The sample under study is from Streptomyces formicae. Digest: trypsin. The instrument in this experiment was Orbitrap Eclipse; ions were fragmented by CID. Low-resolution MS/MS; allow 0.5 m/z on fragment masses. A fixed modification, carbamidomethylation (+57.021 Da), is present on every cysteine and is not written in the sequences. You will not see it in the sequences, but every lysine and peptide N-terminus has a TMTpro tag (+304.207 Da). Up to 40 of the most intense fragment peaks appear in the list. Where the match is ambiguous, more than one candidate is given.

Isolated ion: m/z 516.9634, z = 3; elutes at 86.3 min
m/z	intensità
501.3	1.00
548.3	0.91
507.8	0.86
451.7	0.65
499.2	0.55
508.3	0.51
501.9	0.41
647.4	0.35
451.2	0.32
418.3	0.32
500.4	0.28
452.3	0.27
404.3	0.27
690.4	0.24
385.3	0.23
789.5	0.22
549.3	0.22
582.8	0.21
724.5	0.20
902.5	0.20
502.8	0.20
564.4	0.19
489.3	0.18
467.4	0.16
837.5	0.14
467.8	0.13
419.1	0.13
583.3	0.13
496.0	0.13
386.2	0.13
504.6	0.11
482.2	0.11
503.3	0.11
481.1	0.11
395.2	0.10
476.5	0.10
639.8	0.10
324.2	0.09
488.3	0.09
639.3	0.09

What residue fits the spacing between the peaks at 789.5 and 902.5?
The residue matching the gap of 113.0 is leucine or isoleucine (L/I), residue mass 113.1.

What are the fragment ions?
m/z 385.3: y3 +LPR
m/z 548.3: y4 +Y
m/z 647.4: y5 +V
m/z 324.2: y5(2+)
m/z 789.5: b4
m/z 902.5: b5 +L
m/z 451.7: b5(2+)
m/z 501.3: b6(2+) +V
m/z 582.8: b7(2+) +Y
m/z 639.8: b8(2+) +L
m/z 690.4: a3
m/z 549.3: y4 13C

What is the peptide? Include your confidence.
YYSALVYLPR (secure)

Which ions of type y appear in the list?
y3, y4 and y5.

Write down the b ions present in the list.
b4, b5, b6, b7 and b8.